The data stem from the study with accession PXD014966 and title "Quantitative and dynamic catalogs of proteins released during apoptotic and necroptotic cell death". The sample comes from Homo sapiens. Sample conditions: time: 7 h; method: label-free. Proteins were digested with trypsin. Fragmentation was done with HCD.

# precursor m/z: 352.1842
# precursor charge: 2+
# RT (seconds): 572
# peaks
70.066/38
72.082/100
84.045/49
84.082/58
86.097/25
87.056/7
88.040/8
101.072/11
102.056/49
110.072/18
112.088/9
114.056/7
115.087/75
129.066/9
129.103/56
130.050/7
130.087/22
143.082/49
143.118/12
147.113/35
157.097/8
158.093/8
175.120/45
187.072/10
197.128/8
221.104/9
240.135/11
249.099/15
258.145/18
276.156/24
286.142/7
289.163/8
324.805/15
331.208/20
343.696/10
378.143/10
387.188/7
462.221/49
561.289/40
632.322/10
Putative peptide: AAVGEEK
Probability: 0.99
Next best: -
Share of listed intensity explained: 68%
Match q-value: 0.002
From protein: Proliferation marker protein Ki-67 (MKI67, P46013)
Protein positions: 1909-1915
Organism: Homo sapiens
Observed mass: 702.354 Da
Residues whose order the peaks leave open: G4-E5
Annotated peaks:
* 72.082 = immonium V
* 84.045 = immonium E-H2O
* 84.082 = immonium K-NH3
* 102.056 = immonium E
* 115.087 = a2
* 129.103 = y1-H2O
* 130.087 = y1-NH3
* 143.082 = b2
* 147.113 = y1
* 157.097 = int VG
* 187.072 = int GE
* 258.145 = y2-H2O
* 276.156 = y2
* 286.142 = int VGE
* 387.188 = y3-H2O
* 462.221 = y4
* 561.289 = y5
* 632.322 = y6